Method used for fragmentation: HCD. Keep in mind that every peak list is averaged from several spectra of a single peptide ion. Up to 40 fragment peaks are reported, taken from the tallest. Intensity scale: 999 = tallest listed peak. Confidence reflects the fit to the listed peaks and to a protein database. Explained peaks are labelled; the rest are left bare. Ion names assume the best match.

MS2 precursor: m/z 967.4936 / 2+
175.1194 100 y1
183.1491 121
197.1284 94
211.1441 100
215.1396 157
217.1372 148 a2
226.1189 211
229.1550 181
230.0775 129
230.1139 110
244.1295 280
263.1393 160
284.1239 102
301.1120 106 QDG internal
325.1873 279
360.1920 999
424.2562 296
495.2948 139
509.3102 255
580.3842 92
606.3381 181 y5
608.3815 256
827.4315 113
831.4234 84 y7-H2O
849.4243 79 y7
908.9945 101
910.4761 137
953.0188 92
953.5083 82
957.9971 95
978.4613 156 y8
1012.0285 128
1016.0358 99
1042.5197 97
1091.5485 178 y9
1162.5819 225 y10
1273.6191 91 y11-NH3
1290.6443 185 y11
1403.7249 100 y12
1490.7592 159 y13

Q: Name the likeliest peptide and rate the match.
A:
#1 MLAQSLQALEQDGFLNR | 99%